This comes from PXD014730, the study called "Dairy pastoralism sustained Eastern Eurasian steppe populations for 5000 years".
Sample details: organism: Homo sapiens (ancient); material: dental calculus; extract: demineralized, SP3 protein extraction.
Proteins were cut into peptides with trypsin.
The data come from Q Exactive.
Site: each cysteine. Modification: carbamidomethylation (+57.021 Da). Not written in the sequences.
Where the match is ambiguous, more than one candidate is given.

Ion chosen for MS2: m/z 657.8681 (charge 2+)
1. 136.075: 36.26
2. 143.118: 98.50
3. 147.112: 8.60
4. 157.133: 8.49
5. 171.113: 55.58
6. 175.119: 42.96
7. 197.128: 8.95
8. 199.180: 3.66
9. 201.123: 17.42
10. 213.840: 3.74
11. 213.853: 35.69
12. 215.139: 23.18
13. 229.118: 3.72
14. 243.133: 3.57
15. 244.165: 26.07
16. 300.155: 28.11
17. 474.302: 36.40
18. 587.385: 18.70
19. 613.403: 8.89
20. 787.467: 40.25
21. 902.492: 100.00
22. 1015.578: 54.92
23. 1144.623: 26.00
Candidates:
1. GIELDEAISIVR (0.99)
Chemical formula: C57H99N15O20
Error: +2.0 ppm
Intensity explained: 80%
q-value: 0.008
Peak labels:
* 175.119 = y1 +R
* 474.302 = y4 +SIV
* 587.385 = y5 +I
* 787.467 = y7 +EA
* 902.492 = y8 +D
* 1015.578 = y9 +L
* 1144.623 = y10 +E
* 171.113 = b2 +GI
* 300.155 = b3 +E
* 143.118 = a2
* 201.123 = internal-IS
* 215.139 = internal-IE-CO
* 229.118 = internal-LD
* 243.133 = internal-IE